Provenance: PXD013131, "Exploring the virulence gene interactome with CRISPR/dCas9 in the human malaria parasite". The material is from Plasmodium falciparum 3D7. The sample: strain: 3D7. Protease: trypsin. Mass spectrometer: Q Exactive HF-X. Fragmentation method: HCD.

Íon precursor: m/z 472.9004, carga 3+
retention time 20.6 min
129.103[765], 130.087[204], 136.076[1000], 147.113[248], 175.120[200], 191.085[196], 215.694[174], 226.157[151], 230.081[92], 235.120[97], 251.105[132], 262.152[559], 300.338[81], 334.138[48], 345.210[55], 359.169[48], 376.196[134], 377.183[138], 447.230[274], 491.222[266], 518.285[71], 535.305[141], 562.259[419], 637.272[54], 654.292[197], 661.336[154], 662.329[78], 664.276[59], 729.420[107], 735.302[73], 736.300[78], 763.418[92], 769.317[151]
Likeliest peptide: KPHTAIDYNDSR [0.99]
PTMs: none
Elemental formula: C60H93N19O21
Species: Plasmodium falciparum
Precursor neutral mass: 1415.679 Da
Residues the ladder does not order: K1-P2, H3-A5
Peak identities:
- y1, 175.12
- y2, 262.15
- y3, 377.18
- y4, 491.22
- y5, 654.29
- y6, 769.32
- b2, 226.16
- b5, 535.31
- b7, 763.42
- y3-H2O, 359.17
- y5-NH3, 637.27
- b3-H2O, 345.21
- b5-NH3, 518.29
- int(ND), 230.08
- int(PH), 235.12
- imm. Y, 136.08